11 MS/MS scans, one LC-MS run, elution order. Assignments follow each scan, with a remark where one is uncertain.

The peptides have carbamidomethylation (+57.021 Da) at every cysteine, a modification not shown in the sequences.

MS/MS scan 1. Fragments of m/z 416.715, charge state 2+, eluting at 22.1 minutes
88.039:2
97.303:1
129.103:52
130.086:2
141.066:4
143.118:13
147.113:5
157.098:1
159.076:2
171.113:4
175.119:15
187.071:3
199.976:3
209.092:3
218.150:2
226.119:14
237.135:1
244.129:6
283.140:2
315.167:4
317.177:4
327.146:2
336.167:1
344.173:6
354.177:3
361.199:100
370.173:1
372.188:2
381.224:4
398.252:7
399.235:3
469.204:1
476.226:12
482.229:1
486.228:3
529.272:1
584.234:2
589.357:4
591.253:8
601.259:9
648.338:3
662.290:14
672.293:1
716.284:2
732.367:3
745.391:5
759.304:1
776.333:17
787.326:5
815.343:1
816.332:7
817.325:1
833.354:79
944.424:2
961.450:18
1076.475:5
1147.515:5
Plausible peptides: {"SPCIVEK": 0.90}
Explained intensity: 14%
Backbone bonds with an ion: 3 of 6
Stretches of unproven order: C3-E6
Matched peaks:
88.039:2 = unknown
97.303:1 = unknown
129.103:52 = y1-H2O
130.086:2 = y1-NH3
141.066:4 = unknown
143.118:13 = unknown
147.113:5 = y1
157.098:1 = a2
159.076:2 = unknown
171.113:4 = unknown
175.119:15 = unknown
187.071:3 = unknown
199.976:3 = unknown
209.092:3 = unknown
218.150:2 = unknown
226.119:14 = unknown
237.135:1 = unknown
244.129:6 = unknown
283.140:2 = unknown
315.167:4 = unknown
317.177:4 = unknown
327.146:2 = unknown
336.167:1 = unknown
344.173:6 = unknown
354.177:3 = unknown
361.199:100 = unknown
370.173:1 = unknown
372.188:2 = unknown
381.224:4 = unknown
398.252:7 = unknown
399.235:3 = unknown
469.204:1 = unknown
476.226:12 = unknown
482.229:1 = unknown
486.228:3 = unknown
529.272:1 = unknown
584.234:2 = unknown
589.357:4 = unknown
591.253:8 = unknown
601.259:9 = unknown
648.338:3 = y5
662.290:14 = unknown
672.293:1 = unknown
716.284:2 = unknown
732.367:3 = unknown
745.391:5 = y6
759.304:1 = unknown
776.333:17 = unknown
787.326:5 = unknown
815.343:1 = unknown
816.332:7 = unknown
817.325:1 = unknown
833.354:79 = unknown
944.424:2 = unknown
961.450:18 = unknown
1076.475:5 = unknown
1147.515:5 = unknown
Likely co-fragmented peptide: VADKGNADDWR, charge 3, m/z 416.20; its peaks: b2 at 171.113, y1 at 175.119, y2 at 361.199, y3 at 476.226, y4 at 591.253, y5 at 662.290, y6 at 776.333, y7 at 833.354, y8 at 961.450, y9 at 1076.475, y10 at 1147.515

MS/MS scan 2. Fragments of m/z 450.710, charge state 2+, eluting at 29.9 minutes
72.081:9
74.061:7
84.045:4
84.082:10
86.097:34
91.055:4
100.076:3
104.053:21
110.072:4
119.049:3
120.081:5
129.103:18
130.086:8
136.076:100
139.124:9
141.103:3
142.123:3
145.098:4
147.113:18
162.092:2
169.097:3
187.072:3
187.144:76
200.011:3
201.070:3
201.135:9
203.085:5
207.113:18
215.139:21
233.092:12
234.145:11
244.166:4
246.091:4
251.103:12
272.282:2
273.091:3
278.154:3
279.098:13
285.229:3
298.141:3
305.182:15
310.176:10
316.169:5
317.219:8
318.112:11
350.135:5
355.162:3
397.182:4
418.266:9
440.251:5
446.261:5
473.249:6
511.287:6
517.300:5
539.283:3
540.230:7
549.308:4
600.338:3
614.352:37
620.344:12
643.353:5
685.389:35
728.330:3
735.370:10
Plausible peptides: {"ATTSDFMK": 0.90}
Explained intensity: 14%
Backbone bonds with an ion: 3 of 7
Stretches of unproven order: A1-T2, T3-F6
Matched peaks:
72.081:9 = unknown
74.061:7 = immonium T
84.045:4 = unknown
84.082:10 = immonium K-NH3
86.097:34 = unknown
91.055:4 = unknown
100.076:3 = unknown
104.053:21 = immonium M
110.072:4 = unknown
119.049:3 = unknown
120.081:5 = immonium F
129.103:18 = y1-H2O
130.086:8 = y1-NH3
136.076:100 = unknown
139.124:9 = unknown
141.103:3 = unknown
142.123:3 = unknown
145.098:4 = a2
147.113:18 = y1
162.092:2 = unknown
169.097:3 = unknown
187.072:3 = unknown
187.144:76 = unknown
200.011:3 = unknown
201.070:3 = unknown
201.135:9 = unknown
203.085:5 = unknown
207.113:18 = unknown
215.139:21 = unknown
233.092:12 = unknown
234.145:11 = unknown
244.166:4 = unknown
246.091:4 = unknown
251.103:12 = unknown
272.282:2 = unknown
273.091:3 = unknown
278.154:3 = y2
279.098:13 = unknown
285.229:3 = unknown
298.141:3 = unknown
305.182:15 = unknown
310.176:10 = unknown
316.169:5 = unknown
317.219:8 = unknown
318.112:11 = unknown
350.135:5 = unknown
355.162:3 = unknown
397.182:4 = unknown
418.266:9 = unknown
440.251:5 = unknown
446.261:5 = unknown
473.249:6 = unknown
511.287:6 = unknown
517.300:5 = unknown
539.283:3 = unknown
540.230:7 = unknown
549.308:4 = unknown
600.338:3 = unknown
614.352:37 = unknown
620.344:12 = unknown
643.353:5 = unknown
685.389:35 = unknown
728.330:3 = y6
735.370:10 = unknown
Likely co-fragmented peptide: YDAMIASK, charge 2, m/z 449.72; its peaks: y2 at 234.145, b2 at 279.098, y3 at 305.182, b3 at 350.135, y4 at 418.266, y5 at 549.308, y6 at 620.344, y7 at 735.370

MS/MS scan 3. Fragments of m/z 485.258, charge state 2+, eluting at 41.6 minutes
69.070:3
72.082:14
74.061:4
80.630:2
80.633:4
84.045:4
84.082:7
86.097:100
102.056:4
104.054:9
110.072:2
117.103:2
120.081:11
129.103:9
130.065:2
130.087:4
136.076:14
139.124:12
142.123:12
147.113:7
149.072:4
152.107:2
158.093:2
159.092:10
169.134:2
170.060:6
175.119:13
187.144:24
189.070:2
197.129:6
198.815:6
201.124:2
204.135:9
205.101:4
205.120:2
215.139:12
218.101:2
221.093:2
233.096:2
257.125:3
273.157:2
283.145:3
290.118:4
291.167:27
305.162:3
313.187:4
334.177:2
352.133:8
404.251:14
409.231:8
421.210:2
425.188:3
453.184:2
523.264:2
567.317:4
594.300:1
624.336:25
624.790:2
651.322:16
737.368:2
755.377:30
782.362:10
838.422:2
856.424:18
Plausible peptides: {"ITMGYLSGK": 0.99}
Explained intensity: 67%
Backbone bonds with an ion: 8 of 8
Stretches of unproven order: none
Matched peaks:
69.070:3 = unknown
72.082:14 = unknown
74.061:4 = immonium T
80.630:2 = unknown
80.633:4 = unknown
84.045:4 = unknown
84.082:7 = immonium K-NH3
86.097:100 = immonium L/I
102.056:4 = unknown
104.054:9 = immonium M
110.072:2 = unknown
117.103:2 = unknown
120.081:11 = unknown
129.103:9 = y1-H2O
130.065:2 = unknown
130.087:4 = y1-NH3
136.076:14 = immonium Y
139.124:12 = unknown
142.123:12 = unknown
147.113:7 = y1
149.072:4 = unknown
152.107:2 = unknown
158.093:2 = unknown
159.092:10 = unknown
169.134:2 = unknown
170.060:6 = unknown
175.119:13 = unknown
187.144:24 = a2
189.070:2 = internal MG
197.129:6 = b2-H2O
198.815:6 = unknown
201.124:2 = internal LS
204.135:9 = y2
205.101:4 = internal TM-CO
205.120:2 = unknown
215.139:12 = b2
218.101:2 = unknown
221.093:2 = internal GY
233.096:2 = internal TM
257.125:3 = unknown
273.157:2 = y3-H2O
283.145:3 = unknown
290.118:4 = internal TMG
291.167:27 = y3
305.162:3 = unknown
313.187:4 = unknown
334.177:2 = internal GYL
352.133:8 = internal MGY
404.251:14 = y4
409.231:8 = unknown
421.210:2 = internal GYLS
425.188:3 = unknown
453.184:2 = internal TMGY
523.264:2 = unknown
567.317:4 = y5
594.300:1 = unknown
624.336:25 = y6
624.790:2 = unknown
651.322:16 = unknown
737.368:2 = y7-H2O
755.377:30 = y7
782.362:10 = unknown
838.422:2 = y8-H2O
856.424:18 = y8
Likely co-fragmented peptide: WMGANSFR, charge 2, m/z 484.72; its peaks: y1 at 175.119, y4 at 523.264, y5 at 594.300, y6 at 651.322, y7 at 782.362

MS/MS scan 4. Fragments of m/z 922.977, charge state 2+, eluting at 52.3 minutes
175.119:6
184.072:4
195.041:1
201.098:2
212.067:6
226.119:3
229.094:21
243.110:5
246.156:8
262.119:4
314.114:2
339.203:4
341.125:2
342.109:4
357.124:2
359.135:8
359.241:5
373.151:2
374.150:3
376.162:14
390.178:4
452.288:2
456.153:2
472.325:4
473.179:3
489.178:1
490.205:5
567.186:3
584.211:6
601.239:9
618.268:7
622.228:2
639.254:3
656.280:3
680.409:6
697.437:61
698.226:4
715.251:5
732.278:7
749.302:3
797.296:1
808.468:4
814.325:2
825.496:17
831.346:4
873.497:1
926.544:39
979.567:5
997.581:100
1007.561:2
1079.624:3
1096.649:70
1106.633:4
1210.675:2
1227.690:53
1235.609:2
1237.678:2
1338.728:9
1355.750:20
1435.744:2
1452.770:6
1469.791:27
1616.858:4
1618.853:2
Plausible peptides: {"NNFNQMVATQPQLIAR": 0.99}
Explained intensity: 90%
Backbone bonds with an ion: 13 of 15
Stretches of unproven order: P11-Q12
Matched peaks:
175.119:6 = y1
184.072:4 = unknown
195.041:1 = unknown
201.098:2 = a2
212.067:6 = b2-NH3
226.119:3 = internal QP
229.094:21 = b2
243.110:5 = internal NQ
246.156:8 = y2
262.119:4 = internal NF
314.114:2 = unknown
339.203:4 = internal PQL
341.125:2 = unknown
342.109:4 = unknown
357.124:2 = unknown
359.135:8 = b3-NH3
359.241:5 = y3
373.151:2 = unknown
374.150:3 = internal NQM
376.162:14 = b3
390.178:4 = internal FNQ
452.288:2 = internal PQLI
456.153:2 = unknown
472.325:4 = y4
473.179:3 = b4-NH3
489.178:1 = unknown
490.205:5 = b4
567.186:3 = unknown
584.211:6 = unknown
601.239:9 = b5-NH3
618.268:7 = b5
622.228:2 = unknown
639.254:3 = unknown
656.280:3 = unknown
680.409:6 = y6-NH3
697.437:61 = y6
698.226:4 = unknown
715.251:5 = unknown
732.278:7 = b6-NH3
749.302:3 = b6
797.296:1 = unknown
808.468:4 = y7-NH3
814.325:2 = unknown
825.496:17 = y7
831.346:4 = b7-NH3
873.497:1 = unknown
926.544:39 = y8
979.567:5 = y9-H2O
997.581:100 = y9
1007.561:2 = unknown
1079.624:3 = y10-NH3
1096.649:70 = y10
1106.633:4 = unknown
1210.675:2 = unknown
1227.690:53 = y11
1235.609:2 = unknown
1237.678:2 = unknown
1338.728:9 = y12-NH3
1355.750:20 = y12
1435.744:2 = unknown
1452.770:6 = y13-NH3
1469.791:27 = y13
1616.858:4 = y14
1618.853:2 = unknown

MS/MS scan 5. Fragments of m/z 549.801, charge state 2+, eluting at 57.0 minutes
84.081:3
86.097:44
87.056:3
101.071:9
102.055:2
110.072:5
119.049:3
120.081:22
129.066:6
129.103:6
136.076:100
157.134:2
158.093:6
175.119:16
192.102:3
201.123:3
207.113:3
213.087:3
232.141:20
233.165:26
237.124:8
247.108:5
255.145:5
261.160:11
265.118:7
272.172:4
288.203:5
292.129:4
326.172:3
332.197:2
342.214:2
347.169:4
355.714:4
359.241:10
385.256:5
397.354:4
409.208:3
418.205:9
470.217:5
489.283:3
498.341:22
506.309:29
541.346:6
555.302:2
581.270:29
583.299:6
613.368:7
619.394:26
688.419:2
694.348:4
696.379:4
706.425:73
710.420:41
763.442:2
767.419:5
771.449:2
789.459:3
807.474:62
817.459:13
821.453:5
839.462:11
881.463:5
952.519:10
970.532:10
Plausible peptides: {"GAYTSLFAIR": 0.99}
Explained intensity: 66%
Backbone bonds with an ion: 8 of 9
Stretches of unproven order: G1-A2
Matched peaks:
84.081:3 = unknown
86.097:44 = immonium L/I
87.056:3 = unknown
101.071:9 = a2
102.055:2 = unknown
110.072:5 = unknown
119.049:3 = unknown
120.081:22 = immonium F
129.066:6 = b2
129.103:6 = unknown
136.076:100 = immonium Y
157.134:2 = unknown
158.093:6 = y1-NH3
175.119:16 = y1
192.102:3 = unknown
201.123:3 = internal SL
207.113:3 = unknown
213.087:3 = unknown
232.141:20 = unknown
233.165:26 = internal LF-CO
237.124:8 = internal YT-CO
247.108:5 = internal YT-H2O
255.145:5 = unknown
261.160:11 = internal LF
265.118:7 = internal YT
272.172:4 = unknown
288.203:5 = y2
292.129:4 = b3
326.172:3 = unknown
332.197:2 = internal LFA
342.214:2 = y3-NH3
347.169:4 = unknown
355.714:4 = unknown
359.241:10 = y3
385.256:5 = unknown
397.354:4 = unknown
409.208:3 = unknown
418.205:9 = unknown
470.217:5 = unknown
489.283:3 = y4-NH3
498.341:22 = unknown
506.309:29 = y4
541.346:6 = unknown
555.302:2 = unknown
581.270:29 = unknown
583.299:6 = unknown
613.368:7 = unknown
619.394:26 = y5
688.419:2 = y6-H2O
694.348:4 = unknown
696.379:4 = unknown
706.425:73 = y6
710.420:41 = unknown
763.442:2 = unknown
767.419:5 = unknown
771.449:2 = unknown
789.459:3 = y7-H2O
807.474:62 = y7
817.459:13 = unknown
821.453:5 = unknown
839.462:11 = unknown
881.463:5 = unknown
952.519:10 = y8-H2O
970.532:10 = y8
Likely co-fragmented peptide: GGAFHILANALYADGR, charge 3, m/z 549.29; its peaks: y2 at 232.141, y3 at 347.169, y4 at 418.205, b5 at 470.217, y5 at 581.270, b6 at 583.299, y6 at 694.348, b7 at 696.379, b8 at 767.419, b9 at 881.463

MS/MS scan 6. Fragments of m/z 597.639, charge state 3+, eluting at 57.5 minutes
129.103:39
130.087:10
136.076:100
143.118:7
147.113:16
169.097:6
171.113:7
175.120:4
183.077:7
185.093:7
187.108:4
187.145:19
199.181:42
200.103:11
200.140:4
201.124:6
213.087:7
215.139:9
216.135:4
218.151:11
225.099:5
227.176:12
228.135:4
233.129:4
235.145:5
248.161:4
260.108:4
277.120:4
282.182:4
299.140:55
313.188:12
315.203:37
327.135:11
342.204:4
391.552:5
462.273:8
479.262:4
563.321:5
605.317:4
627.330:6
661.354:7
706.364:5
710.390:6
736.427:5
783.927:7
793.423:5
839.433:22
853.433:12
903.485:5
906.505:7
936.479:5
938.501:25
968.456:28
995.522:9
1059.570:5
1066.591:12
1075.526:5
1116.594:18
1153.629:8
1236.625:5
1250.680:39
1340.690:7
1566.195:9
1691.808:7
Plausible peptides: {"YYVDPSKVEFTFPAK": 0.99}
Explained intensity: 58%
Backbone bonds with an ion: 12 of 14
Stretches of unproven order: V3-D4
Matched peaks:
129.103:39 = y1-H2O
130.087:10 = y1-NH3
136.076:100 = immonium Y
143.118:7 = unknown
147.113:16 = y1
169.097:6 = internal PA
171.113:7 = unknown
175.120:4 = unknown
183.077:7 = unknown
185.093:7 = internal PS
187.108:4 = unknown
187.145:19 = unknown
199.181:42 = unknown
200.103:11 = unknown
200.140:4 = y2-H2O
201.124:6 = y2-NH3
213.087:7 = internal DP
215.139:9 = unknown
216.135:4 = internal SK
218.151:11 = y2
225.099:5 = unknown
227.176:12 = unknown
228.135:4 = unknown
233.129:4 = unknown
235.145:5 = unknown
248.161:4 = unknown
260.108:4 = unknown
277.120:4 = internal EF
282.182:4 = unknown
299.140:55 = a2
313.188:12 = internal PSK
315.203:37 = y3
327.135:11 = b2
342.204:4 = unknown
391.552:5 = unknown
462.273:8 = y4
479.262:4 = unknown
563.321:5 = y5
605.317:4 = unknown
627.330:6 = unknown
661.354:7 = unknown
706.364:5 = unknown
710.390:6 = y6
736.427:5 = unknown
783.927:7 = unknown
793.423:5 = unknown
839.433:22 = y7
853.433:12 = unknown
903.485:5 = unknown
906.505:7 = unknown
936.479:5 = unknown
938.501:25 = y8
968.456:28 = unknown
995.522:9 = unknown
1059.570:5 = unknown
1066.591:12 = y9
1075.526:5 = unknown
1116.594:18 = unknown
1153.629:8 = y10
1236.625:5 = unknown
1250.680:39 = y11
1340.690:7 = unknown
1566.195:9 = unknown
1691.808:7 = unknown
Likely co-fragmented peptide: IILLSHGGVEINSEIAK, charge 3, m/z 598.34; its peaks: b2 at 227.176, y6 at 661.354, y8 at 903.485, y10 at 1059.570, y11 at 1116.594, y13 at 1340.690

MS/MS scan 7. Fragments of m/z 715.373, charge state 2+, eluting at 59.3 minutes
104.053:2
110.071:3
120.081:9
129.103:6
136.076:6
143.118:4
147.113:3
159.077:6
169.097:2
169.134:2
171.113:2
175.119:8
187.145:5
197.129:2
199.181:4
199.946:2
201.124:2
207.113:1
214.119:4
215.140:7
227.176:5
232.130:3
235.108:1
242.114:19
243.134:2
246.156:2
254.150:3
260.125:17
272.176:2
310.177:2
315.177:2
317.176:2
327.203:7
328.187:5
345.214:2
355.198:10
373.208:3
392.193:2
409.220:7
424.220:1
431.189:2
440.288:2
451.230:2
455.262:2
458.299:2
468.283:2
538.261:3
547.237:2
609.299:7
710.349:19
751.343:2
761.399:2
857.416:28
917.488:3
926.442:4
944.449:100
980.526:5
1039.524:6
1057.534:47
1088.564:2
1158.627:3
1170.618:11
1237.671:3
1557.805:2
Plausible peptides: {"TGTLLSFTAEYAR": 0.99}
Explained intensity: 80%
Backbone bonds with an ion: 11 of 12
Stretches of unproven order: T1-G2
Matched peaks:
104.053:2 = unknown
110.071:3 = unknown
120.081:9 = immonium F
129.103:6 = unknown
136.076:6 = immonium Y
143.118:4 = unknown
147.113:3 = unknown
159.077:6 = b2
169.097:2 = unknown
169.134:2 = unknown
171.113:2 = unknown
175.119:8 = y1
187.145:5 = internal TL-CO
197.129:2 = internal TL-H2O
199.181:4 = internal LL-CO
199.946:2 = unknown
201.124:2 = internal LS
207.113:1 = internal SF-CO
214.119:4 = unknown
215.140:7 = internal TL
227.176:5 = internal LL
232.130:3 = a3
235.108:1 = internal SF
242.114:19 = b3-H2O
243.134:2 = unknown
246.156:2 = y2
254.150:3 = unknown
260.125:17 = b3
272.176:2 = unknown
310.177:2 = unknown
315.177:2 = unknown
317.176:2 = unknown
327.203:7 = unknown
328.187:5 = unknown
345.214:2 = a4
355.198:10 = b4-H2O
373.208:3 = b4
392.193:2 = y3-NH3
409.220:7 = y3
424.220:1 = unknown
431.189:2 = unknown
440.288:2 = unknown
451.230:2 = unknown
455.262:2 = unknown
458.299:2 = unknown
468.283:2 = b5-H2O
538.261:3 = y4
547.237:2 = unknown
609.299:7 = y5
710.349:19 = y6
751.343:2 = unknown
761.399:2 = unknown
857.416:28 = y7
917.488:3 = unknown
926.442:4 = y8-H2O
944.449:100 = y8
980.526:5 = unknown
1039.524:6 = y9-H2O
1057.534:47 = y9
1088.564:2 = unknown
1158.627:3 = unknown
1170.618:11 = y10
1237.671:3 = unknown
1557.805:2 = unknown

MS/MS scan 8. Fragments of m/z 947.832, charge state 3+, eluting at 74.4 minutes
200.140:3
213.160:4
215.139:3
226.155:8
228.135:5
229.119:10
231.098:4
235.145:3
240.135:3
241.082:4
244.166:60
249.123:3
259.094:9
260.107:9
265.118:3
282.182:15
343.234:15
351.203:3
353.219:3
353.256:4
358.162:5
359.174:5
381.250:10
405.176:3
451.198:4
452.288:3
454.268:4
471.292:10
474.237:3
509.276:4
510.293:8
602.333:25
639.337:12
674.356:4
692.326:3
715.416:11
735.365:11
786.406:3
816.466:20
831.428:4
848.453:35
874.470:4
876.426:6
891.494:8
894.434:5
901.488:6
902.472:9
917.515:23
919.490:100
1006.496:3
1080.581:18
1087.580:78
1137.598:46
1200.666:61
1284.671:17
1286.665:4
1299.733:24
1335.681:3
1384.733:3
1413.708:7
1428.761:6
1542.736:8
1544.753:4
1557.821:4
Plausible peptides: {"KVYTENIAPALVEEFGYTTIMQVPK": 0.99}
Explained intensity: 88%
Backbone bonds with an ion: 17 of 24
Stretches of unproven order: K1-N6, P9-A10, P24-K25
Matched peaks:
200.140:3 = internal NI-CO
213.160:4 = internal LV
215.139:3 = internal TI
226.155:8 = y2-H2O
228.135:5 = internal NI
229.119:10 = internal VE
231.098:4 = internal TE
235.145:3 = unknown
240.135:3 = internal APA
241.082:4 = internal EE-H2O
244.166:60 = y2
249.123:3 = unknown
259.094:9 = internal EE
260.107:9 = internal MQ
265.118:3 = internal YT
282.182:15 = internal IAP
343.234:15 = y3
351.203:3 = unknown
353.219:3 = internal IAPA
353.256:4 = unknown
358.162:5 = internal VEE
359.174:5 = internal MQV
381.250:10 = internal PALV
405.176:3 = unknown
451.198:4 = unknown
452.288:3 = unknown
454.268:4 = y4-NH3
471.292:10 = y4
474.237:3 = internal TIMQ
509.276:4 = unknown
510.293:8 = internal PALVE
602.333:25 = y5
639.337:12 = internal PALVEE
674.356:4 = unknown
692.326:3 = unknown
715.416:11 = y6
735.365:11 = b6
786.406:3 = unknown
816.466:20 = y7
831.428:4 = b7-NH3
848.453:35 = b7
874.470:4 = unknown
876.426:6 = unknown
891.494:8 = a8
894.434:5 = unknown
901.488:6 = unknown
902.472:9 = unknown
917.515:23 = y8
919.490:100 = b8
1006.496:3 = unknown
1080.581:18 = y9
1087.580:78 = b10
1137.598:46 = y10
1200.666:61 = b11
1284.671:17 = y11
1286.665:4 = unknown
1299.733:24 = b12
1335.681:3 = unknown
1384.733:3 = unknown
1413.708:7 = y12
1428.761:6 = unknown
1542.736:8 = unknown
1544.753:4 = unknown
1557.821:4 = b14

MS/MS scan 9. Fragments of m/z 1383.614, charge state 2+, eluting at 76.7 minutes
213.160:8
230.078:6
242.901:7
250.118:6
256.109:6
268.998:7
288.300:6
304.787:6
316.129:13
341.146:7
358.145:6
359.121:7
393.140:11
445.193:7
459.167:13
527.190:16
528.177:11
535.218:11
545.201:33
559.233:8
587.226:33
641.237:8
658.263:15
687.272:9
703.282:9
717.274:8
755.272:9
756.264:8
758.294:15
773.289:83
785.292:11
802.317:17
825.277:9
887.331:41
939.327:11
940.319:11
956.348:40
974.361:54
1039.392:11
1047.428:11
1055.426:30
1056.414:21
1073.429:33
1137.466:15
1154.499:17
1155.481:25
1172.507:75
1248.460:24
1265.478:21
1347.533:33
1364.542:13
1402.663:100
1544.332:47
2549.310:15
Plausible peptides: {"WENDWAADNYVPSNCGAADNSVVIV": 0.60, "something else": 0.40}
Matched peaks:
213.160:8 = y2-H2O
230.078:6 = unknown
242.901:7 = unknown
250.118:6 = unknown
256.109:6 = unknown
268.998:7 = unknown
288.300:6 = unknown
304.787:6 = unknown
316.129:13 = b2
341.146:7 = unknown
358.145:6 = unknown
359.121:7 = internal END
393.140:11 = internal DNY
445.193:7 = unknown
459.167:13 = internal PSNC
527.190:16 = b4-H2O
528.177:11 = b4-NH3
535.218:11 = unknown
545.201:33 = b4
559.233:8 = unknown
587.226:33 = internal PSNCGA
641.237:8 = unknown
658.263:15 = unknown
687.272:9 = unknown
703.282:9 = unknown
717.274:8 = unknown
755.272:9 = unknown
756.264:8 = unknown
758.294:15 = unknown
773.289:83 = unknown
785.292:11 = b6-NH3
802.317:17 = b6
825.277:9 = unknown
887.331:41 = unknown
939.327:11 = unknown
940.319:11 = unknown
956.348:40 = unknown
974.361:54 = unknown
1039.392:11 = unknown
1047.428:11 = unknown
1055.426:30 = unknown
1056.414:21 = unknown
1073.429:33 = unknown
1137.466:15 = unknown
1154.499:17 = unknown
1155.481:25 = unknown
1172.507:75 = unknown
1248.460:24 = b10-NH3
1265.478:21 = b10
1347.533:33 = b11-NH3
1364.542:13 = b11
1402.663:100 = y14
1544.332:47 = unknown
2549.310:15 = unknown

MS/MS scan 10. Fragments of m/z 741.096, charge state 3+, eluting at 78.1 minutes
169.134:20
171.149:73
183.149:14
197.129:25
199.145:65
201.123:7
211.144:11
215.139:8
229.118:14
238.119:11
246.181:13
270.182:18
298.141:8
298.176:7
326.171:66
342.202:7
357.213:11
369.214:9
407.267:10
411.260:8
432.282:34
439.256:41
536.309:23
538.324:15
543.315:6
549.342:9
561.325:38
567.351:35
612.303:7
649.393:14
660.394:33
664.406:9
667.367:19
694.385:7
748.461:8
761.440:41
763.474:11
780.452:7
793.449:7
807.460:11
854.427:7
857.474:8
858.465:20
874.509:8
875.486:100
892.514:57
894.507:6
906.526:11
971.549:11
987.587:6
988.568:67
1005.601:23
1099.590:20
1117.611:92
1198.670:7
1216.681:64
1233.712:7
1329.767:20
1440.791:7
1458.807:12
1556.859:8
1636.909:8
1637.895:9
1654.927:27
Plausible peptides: {"VVASPLPVEIVELNTVESVVK": 0.99}
Explained intensity: 90%
Backbone bonds with an ion: 16 of 20
Stretches of unproven order: P5-L6, S18-V19, V20-K21
Matched peaks:
169.134:20 = internal PV-CO
171.149:73 = a2
183.149:14 = internal PL-CO
197.129:25 = internal PV
199.145:65 = b2
201.123:7 = internal TV
211.144:11 = internal PL
215.139:8 = unknown
229.118:14 = internal VE
238.119:11 = unknown
246.181:13 = y2
270.182:18 = b3
298.141:8 = unknown
298.176:7 = internal SPL
326.171:66 = internal PVE
342.202:7 = internal VEI
357.213:11 = b4
369.214:9 = internal ASPL
407.267:10 = internal PLPV
411.260:8 = unknown
432.282:34 = y4
439.256:41 = internal LPVE
536.309:23 = internal PLPVE
538.324:15 = internal PVEIV
543.315:6 = y5-H2O
549.342:9 = b6-H2O
561.325:38 = y5
567.351:35 = b6
612.303:7 = unknown
649.393:14 = internal PLPVEI
660.394:33 = y6
664.406:9 = b7
667.367:19 = internal PVEIVE
694.385:7 = unknown
748.461:8 = unknown
761.440:41 = y7
763.474:11 = b8
780.452:7 = unknown
793.449:7 = unknown
807.460:11 = unknown
854.427:7 = unknown
857.474:8 = y8-H2O
858.465:20 = y8-NH3
874.509:8 = b9-H2O
875.486:100 = y8
892.514:57 = b9
894.507:6 = unknown
906.526:11 = unknown
971.549:11 = y9-NH3
987.587:6 = b10-H2O
988.568:67 = y9
1005.601:23 = b10
1099.590:20 = unknown
1117.611:92 = y10
1198.670:7 = y11-H2O
1216.681:64 = y11
1233.712:7 = b12
1329.767:20 = y12
1440.791:7 = y13-H2O
1458.807:12 = y13
1556.859:8 = unknown
1636.909:8 = y15-H2O
1637.895:9 = y15-NH3
1654.927:27 = y15

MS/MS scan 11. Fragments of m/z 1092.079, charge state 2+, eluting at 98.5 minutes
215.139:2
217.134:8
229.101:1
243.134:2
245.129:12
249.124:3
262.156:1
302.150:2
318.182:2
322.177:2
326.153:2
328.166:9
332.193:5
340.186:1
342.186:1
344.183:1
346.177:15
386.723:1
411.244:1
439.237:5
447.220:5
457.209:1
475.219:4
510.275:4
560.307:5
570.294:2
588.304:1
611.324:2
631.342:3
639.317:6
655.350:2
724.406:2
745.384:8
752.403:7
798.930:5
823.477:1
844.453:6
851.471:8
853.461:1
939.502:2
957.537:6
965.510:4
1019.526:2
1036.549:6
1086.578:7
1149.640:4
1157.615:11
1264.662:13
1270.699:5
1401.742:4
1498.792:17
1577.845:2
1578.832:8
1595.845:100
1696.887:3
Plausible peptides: {"ELPFTPPMLAELVNAIDGQK": 0.99}
Explained intensity: 80%
Backbone bonds with an ion: 16 of 19
Stretches of unproven order: E1-L2, G18-K20
Matched peaks:
215.139:2 = a2
217.134:8 = internal PF-CO
229.101:1 = internal PM
243.134:2 = b2
245.129:12 = internal PF
249.124:3 = internal FT
262.156:1 = unknown
302.150:2 = unknown
318.182:2 = unknown
322.177:2 = b3-H2O
326.153:2 = internal PPM
328.166:9 = internal PFT-H2O
332.193:5 = y3
340.186:1 = b3
342.186:1 = internal PML
344.183:1 = unknown
346.177:15 = internal PFT
386.723:1 = unknown
411.244:1 = unknown
439.237:5 = internal PPML
447.220:5 = y4
457.209:1 = unknown
475.219:4 = unknown
510.275:4 = internal PPMLA
560.307:5 = y5
570.294:2 = b5-H2O
588.304:1 = b5
611.324:2 = unknown
631.342:3 = y6
639.317:6 = internal PPMLAE
655.350:2 = internal PMLAEL
724.406:2 = unknown
745.384:8 = y7
752.403:7 = unknown
798.930:5 = unknown
823.477:1 = unknown
844.453:6 = y8
851.471:8 = unknown
853.461:1 = unknown
939.502:2 = unknown
957.537:6 = y9
965.510:4 = unknown
1019.526:2 = unknown
1036.549:6 = unknown
1086.578:7 = y10
1149.640:4 = unknown
1157.615:11 = y11
1264.662:13 = unknown
1270.699:5 = y12
1401.742:4 = y13
1498.792:17 = y14
1577.845:2 = y15-H2O
1578.832:8 = y15-NH3
1595.845:100 = y15
1696.887:3 = y16

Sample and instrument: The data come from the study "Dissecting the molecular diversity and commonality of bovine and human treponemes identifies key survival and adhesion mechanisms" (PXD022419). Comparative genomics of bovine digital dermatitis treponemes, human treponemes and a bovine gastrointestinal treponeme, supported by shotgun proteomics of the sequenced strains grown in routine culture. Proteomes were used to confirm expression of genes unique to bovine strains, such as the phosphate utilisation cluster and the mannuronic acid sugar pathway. Conditions of this sample: organism: Treponema phagedenis; material: cell pellet. Digestion: trypsin. Data acquired on Q Exactive.